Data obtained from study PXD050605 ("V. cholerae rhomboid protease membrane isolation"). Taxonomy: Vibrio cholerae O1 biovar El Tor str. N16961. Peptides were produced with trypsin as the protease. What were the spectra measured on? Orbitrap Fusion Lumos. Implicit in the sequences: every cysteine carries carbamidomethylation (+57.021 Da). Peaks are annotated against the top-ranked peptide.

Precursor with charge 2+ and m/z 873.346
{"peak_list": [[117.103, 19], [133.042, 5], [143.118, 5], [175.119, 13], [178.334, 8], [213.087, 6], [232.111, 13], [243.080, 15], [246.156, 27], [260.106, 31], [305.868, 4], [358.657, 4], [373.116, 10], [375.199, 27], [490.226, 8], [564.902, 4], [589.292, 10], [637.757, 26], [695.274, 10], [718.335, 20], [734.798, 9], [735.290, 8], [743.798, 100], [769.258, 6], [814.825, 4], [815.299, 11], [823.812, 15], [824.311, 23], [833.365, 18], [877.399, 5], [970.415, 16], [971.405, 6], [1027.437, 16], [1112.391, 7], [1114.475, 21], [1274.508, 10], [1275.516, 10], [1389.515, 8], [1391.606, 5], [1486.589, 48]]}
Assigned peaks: 133.04 [C(cam) immonium], 175.12 [y1+], 213.09 [int(PD)], 232.11 [a2+], 246.16 [y2+], 260.11 [b2+], 373.12 [int(CPD)], 375.20 [y3+], 490.23 [y4+], 589.29 [y5+], 637.76 [y11++], 695.27 [y12++], 718.34 [y6+], 734.80 [y13-H2O++], 735.29 [y13-NH3++], 743.80 [y13++], 815.30 [y14-NH3++], 823.81 [y14++], 824.31 [y14++ 13C], 833.37 [y7+], 970.42 [y8+], 1027.44 [y9+], 1114.48 [y10+], 1274.51 [y11+], 1275.52 [y11+ 13C], 1486.59 [y13+]
Possible identities:
- VCPDCSGHDEVDEAR - confident, 99%
Intensity explained: 84%
Backbone bonds with an ion: 14 of 14
Protein: MSHA biogenesis protein MshE (VC_0405, Q9KUV7)
Position in protein: 455-469
Organism: Vibrio cholerae